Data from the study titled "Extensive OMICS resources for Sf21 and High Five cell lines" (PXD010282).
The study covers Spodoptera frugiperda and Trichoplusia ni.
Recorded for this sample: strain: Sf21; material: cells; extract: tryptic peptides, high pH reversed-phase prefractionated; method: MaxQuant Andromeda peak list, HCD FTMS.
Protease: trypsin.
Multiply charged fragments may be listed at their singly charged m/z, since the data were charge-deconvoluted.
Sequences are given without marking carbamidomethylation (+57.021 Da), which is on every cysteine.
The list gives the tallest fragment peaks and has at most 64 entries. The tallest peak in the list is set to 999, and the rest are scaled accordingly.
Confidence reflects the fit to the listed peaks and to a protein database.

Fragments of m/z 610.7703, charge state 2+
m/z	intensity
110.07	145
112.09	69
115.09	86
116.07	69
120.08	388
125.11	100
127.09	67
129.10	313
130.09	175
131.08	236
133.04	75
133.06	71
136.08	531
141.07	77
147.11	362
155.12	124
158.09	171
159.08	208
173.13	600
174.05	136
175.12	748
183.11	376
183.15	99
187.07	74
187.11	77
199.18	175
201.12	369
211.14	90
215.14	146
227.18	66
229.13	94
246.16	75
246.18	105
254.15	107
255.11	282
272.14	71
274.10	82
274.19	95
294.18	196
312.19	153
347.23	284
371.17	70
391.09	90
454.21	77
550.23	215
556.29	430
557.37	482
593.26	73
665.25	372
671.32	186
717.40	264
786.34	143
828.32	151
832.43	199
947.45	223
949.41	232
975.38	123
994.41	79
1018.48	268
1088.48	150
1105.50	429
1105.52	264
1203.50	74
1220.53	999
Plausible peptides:
* DRYDDYFAR	0.99
Calculated mass: 1219.5258 Da | Measured neutral mass: 1219.526 Da | Residues the ladder does not order: none
Ions assigned:
y1+ 175.12
y2+ 246.16
y4+ 556.29
y5+ 671.32
y6+ 786.34
y7+ 949.41
y8+ 1105.50
b2+ 272.14
b4+ 550.23
b5+ 665.25
b6+ 828.32
b7+ 975.38
y1-NH3+ 158.09
y2-NH3+ 229.13
y8-NH3+ 1088.48
b2-NH3+ 255.11
precursor+ 1220.53
imm. R-NH3 112.09
imm. F 120.08
imm. Y 136.08